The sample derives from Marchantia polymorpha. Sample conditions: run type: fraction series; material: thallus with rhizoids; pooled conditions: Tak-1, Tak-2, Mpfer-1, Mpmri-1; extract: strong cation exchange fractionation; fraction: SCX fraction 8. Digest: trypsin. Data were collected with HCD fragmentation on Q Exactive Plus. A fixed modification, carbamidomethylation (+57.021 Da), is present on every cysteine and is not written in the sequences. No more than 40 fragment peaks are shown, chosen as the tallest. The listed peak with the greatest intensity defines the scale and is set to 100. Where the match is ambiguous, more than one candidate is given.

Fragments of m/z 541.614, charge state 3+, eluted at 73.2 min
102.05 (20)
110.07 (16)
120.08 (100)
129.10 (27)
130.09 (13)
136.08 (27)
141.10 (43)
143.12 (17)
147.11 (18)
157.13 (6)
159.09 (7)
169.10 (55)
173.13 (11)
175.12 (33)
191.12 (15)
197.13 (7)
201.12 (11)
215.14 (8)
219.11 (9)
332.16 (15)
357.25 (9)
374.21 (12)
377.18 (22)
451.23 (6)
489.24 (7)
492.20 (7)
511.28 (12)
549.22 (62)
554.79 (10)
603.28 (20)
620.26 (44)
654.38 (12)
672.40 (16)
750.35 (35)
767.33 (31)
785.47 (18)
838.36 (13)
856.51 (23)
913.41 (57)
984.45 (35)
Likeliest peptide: KLETISIAFAGDSDR
P(correct): 90%
Other contenders: nothing close
Mods: none
Formula: C70H115N19O25
Calculated monoisotopic mass: 1621.8312 Da
Explained intensity: 49%
Bond coverage: 8 of 14
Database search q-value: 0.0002
Order taken from the database: K1-S6, S13-D14
Assigned peaks: 102.05 imm(E) | 120.08 imm(F) | 173.13 IS-CO internal | 175.12 y1 | 191.12 AF-CO internal | 197.13 TI-H2O internal | 201.12 IS internal | 215.14 TI internal | 219.11 AF internal | 377.18 y3 | 492.20 y4 | 549.22 y5 | 620.26 y6 | 654.38 b6-H2O | 672.40 b6 | 767.33 y7 | 785.47 b7 | 856.51 b8